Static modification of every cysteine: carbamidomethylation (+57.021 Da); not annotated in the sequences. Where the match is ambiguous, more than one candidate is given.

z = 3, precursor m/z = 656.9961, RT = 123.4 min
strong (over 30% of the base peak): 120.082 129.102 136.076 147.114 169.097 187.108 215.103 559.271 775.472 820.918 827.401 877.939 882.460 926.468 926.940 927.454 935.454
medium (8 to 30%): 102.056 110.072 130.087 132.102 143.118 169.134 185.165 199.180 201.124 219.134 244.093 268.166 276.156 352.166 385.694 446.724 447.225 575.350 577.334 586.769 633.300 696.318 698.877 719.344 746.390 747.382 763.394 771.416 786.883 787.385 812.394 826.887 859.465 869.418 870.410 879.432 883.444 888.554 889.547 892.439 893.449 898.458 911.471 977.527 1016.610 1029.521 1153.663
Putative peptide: VDNDENEHQLSLRTVSL
Probability correct: 0.99
PTMs: none
Molecular formula: C81H133N25O32
Protein match: Nucleophosmin (NPM1, P06748)
Residues: 33-49
Taxon: Homo sapiens
Observed mass: 1967.966 Da
Order not fixed by the main ion series: N6-E7, S11-L12, R13-V15
Assigned peaks: 132.102 [y1+ +L] | 219.134 [y2+ +S] | 575.350 [y5+ +RTV] | 775.472 [y7+ +SL] | 888.554 [y8+ +L] | 1016.610 [y9+ +Q] | 1153.663 [y10+ +H] | 577.334 [y10++] | 698.877 [y12++ +NE] | 763.394 [y13++ +E] | 820.918 [y14++ +D] | 877.939 [y15++ +N] | 935.454 [y16++ +D] | 215.103 [b2+ +VD] | 201.124 [y2-H2O+] | 812.394 [y14-NH3++] | 869.418 [y15-NH3++] | 926.940 [y16-NH3++] | 187.108 [a2+] | 102.056 [E immonium] | 110.072 [H immonium]

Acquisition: The material is from Homo sapiens. Recorded for this sample: material: colorectal tissue, microdissected cells (FFPE); clinical group: adenoma. How were the ions fragmented? By HCD.